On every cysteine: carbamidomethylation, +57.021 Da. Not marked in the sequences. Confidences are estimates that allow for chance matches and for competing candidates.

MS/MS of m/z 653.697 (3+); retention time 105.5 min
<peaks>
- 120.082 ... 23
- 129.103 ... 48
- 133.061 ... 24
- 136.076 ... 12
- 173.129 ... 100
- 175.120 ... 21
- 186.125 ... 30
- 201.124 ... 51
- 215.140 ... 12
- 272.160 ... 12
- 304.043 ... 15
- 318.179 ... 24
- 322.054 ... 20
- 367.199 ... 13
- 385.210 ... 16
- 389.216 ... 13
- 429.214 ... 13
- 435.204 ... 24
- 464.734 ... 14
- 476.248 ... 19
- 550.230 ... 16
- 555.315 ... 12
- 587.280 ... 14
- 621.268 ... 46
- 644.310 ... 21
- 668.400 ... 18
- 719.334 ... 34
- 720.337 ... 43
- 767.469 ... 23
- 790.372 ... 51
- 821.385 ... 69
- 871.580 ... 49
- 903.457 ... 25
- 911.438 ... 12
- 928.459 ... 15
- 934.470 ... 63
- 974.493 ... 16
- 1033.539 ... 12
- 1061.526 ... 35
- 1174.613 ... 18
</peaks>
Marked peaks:
133.061: y1
173.129: a2
186.125: int GK
201.124: b2
215.140: int LT
272.160: int TLG
318.179: y3
385.210: b4-18
389.216: y4
476.248: y5
555.315: b6-18
587.280: y6-17
668.400: b7-18
719.334: y7
767.469: b8-18
790.372: y8
903.457: y9
974.493: y10
1061.526: y11
1174.613: y12
Top hit: SLTTLGLVISALADQSAGKN
P(correct): 0.99
Chemical formula: C84H147N23O30; Theoretical neutral mass: 1958.0684 Da; Intensity explained: 50%; Bonds covered: 11 of 19; Protein: Kinesin-like protein KIF13B (KIF13B, Q9NQT8); Protein positions: 279-298; Protein's organism: Homo sapiens; Neutral mass: 1958.069 Da

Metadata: Sample origin: Homo sapiens. The sample: material: bladder tissue; method: LC-MS/MS, Q Exactive HF. Fragmentation type: HCD.